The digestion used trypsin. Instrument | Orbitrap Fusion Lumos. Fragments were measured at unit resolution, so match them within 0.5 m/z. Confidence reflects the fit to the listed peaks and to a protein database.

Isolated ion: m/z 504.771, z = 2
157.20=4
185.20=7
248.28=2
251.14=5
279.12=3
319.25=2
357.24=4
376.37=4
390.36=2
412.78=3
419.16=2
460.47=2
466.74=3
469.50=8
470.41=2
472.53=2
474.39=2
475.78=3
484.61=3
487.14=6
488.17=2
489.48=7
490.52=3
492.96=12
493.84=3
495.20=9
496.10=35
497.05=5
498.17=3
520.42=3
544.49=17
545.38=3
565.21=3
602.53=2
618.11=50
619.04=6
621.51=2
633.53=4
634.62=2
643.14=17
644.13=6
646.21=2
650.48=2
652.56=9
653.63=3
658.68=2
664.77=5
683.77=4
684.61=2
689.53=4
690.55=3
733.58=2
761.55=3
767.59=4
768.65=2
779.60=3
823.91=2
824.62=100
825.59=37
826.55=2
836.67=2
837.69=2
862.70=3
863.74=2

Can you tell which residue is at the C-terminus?
The residue is lysine (K).

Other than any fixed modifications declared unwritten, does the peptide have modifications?
None to report.

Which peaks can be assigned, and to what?
248.28 [y2 +TK] | 376.37 [y3 +Q] | 489.48 [y4 +L] | 652.56 [y5 +Y] | 767.59 [y6 +D] | 824.62 [y7 +G] | 469.50 [y8++ +L] | 185.20 [b2 +AL] | 357.24 [b4 +GD] | 520.42 [b5 +Y] | 633.53 [b6 +L] | 761.55 [b7 +Q] | 862.70 [b8 +T] | 472.53 [y4-NH3] | 157.20 [a2] | 496.10 [parent-H2O++] | 490.52 [y4 M+1] | 634.62 [b6 M+1] | 653.63 [y5 M+1] | 768.65 [y6 M+1] | 825.59 [y7 M+1] | 863.74 [b8 M+1]

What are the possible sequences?
  ALGDYLQTK | 0.99

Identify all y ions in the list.
y2, y3, y4, y5, y6, y7 and y8.

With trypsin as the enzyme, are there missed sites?
The peptide contains none.

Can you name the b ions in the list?
b2, b4, b5, b6, b7 and b8.

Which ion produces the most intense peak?
m/z 824.62 corresponds to y7, i.e. the last 7 residues (GDYLQTK), charge 1+.